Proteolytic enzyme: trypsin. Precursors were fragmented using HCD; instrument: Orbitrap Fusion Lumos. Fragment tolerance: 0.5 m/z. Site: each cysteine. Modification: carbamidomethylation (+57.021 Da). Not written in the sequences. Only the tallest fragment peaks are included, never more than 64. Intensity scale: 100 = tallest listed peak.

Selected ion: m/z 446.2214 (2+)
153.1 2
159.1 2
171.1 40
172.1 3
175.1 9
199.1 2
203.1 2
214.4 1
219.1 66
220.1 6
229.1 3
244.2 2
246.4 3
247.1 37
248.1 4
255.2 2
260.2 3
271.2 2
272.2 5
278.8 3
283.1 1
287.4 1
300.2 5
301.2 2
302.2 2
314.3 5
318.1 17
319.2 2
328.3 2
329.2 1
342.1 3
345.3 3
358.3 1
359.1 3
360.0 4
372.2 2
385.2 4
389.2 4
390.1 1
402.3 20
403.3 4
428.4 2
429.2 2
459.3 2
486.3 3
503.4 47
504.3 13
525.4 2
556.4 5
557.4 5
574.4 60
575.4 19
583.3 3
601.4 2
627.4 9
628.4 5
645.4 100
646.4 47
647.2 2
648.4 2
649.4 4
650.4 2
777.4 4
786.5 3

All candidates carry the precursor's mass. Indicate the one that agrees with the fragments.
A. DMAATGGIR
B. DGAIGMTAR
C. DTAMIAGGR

It is A, DMAATGGIR. Count the b and y ions that match: 10 for A, 7 for B and 4 for C.

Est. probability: 0.99
Fragment assignments:
175.1 → y(1)
219.1 → a(2)
229.1 → b(2)-H2O
247.1 → b(2)
300.2 → b(3)-H2O
318.1 → b(3)
328.3 → y(3)-NH3
345.3 → y(3)
385.2 → y(4)-NH3
389.2 → b(4)
402.3 → y(4)
403.3 → y(4) M+1
486.3 → y(5)-NH3
503.4 → y(5)
504.3 → y(5) M+1
556.4 → y(6)-H2O
574.4 → y(6)
575.4 → y(6) M+1
627.4 → y(7)-H2O
645.4 → y(7)
646.4 → y(7) M+1